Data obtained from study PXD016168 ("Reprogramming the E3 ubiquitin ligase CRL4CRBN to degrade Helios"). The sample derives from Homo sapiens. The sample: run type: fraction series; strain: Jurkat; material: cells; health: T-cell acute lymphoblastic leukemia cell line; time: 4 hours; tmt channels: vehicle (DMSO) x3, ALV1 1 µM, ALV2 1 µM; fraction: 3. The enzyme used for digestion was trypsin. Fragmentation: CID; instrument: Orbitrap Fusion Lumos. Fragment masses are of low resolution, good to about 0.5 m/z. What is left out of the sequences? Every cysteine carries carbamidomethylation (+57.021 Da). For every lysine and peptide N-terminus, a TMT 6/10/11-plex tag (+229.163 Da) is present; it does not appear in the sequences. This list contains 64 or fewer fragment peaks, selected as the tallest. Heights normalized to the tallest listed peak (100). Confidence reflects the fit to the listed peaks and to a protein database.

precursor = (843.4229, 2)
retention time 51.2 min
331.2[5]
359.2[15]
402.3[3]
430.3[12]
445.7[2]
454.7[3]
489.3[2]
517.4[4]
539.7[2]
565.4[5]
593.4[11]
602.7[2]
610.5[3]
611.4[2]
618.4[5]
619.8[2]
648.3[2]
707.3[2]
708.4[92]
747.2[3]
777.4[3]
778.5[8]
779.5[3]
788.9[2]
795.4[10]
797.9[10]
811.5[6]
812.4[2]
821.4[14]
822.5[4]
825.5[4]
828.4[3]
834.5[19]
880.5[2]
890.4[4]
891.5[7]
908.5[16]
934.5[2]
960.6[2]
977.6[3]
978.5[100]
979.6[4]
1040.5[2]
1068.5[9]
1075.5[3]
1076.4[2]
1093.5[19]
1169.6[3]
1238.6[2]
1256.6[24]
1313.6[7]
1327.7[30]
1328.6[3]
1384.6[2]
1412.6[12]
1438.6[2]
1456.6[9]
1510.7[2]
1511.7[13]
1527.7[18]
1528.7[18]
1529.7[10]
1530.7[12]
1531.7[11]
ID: EAYDSLCTSGVVR (confidence 99%)
Monoisotopic mass: 1684.8293 Da; Precursor error: +1.1 ppm; From protein: GATOR1 complex protein NPRL3 (NPRL3, Q12980); Protein positions: 206-218; Protein's organism: Homo sapiens; Precursor neutral mass: 1684.831 Da; Residues the ladder does not order: A2-Y3, S9-G10
Ions assigned:
- 978.5: y9
- 708.4: b4
- 1327.7: y12
- 1256.6: y11 or b9
- 834.5: precursor-18(2+)
- 1093.5: y10
- 908.5: b6
- 359.2: b1
- 1511.7: b12
- 430.3: b2 or y4
- 1412.6: b11
- 593.4: b3
- 795.4: b5
- 1068.5: b7
- 778.5: y7
- 891.5: y8
- 1313.6: b10
- 331.2: a1
- 618.4: y6
- 565.4: a3
- 517.4: y5
- 979.6: y9 iso1
- 890.4: b6-18
- 777.4: b5-18
- 1169.6: b8
- 779.5: y7 iso1
- 402.3: a2
- 1328.6: y12 iso1
- 1075.5: y10-18
- 960.6: y9-18
- 880.5: a6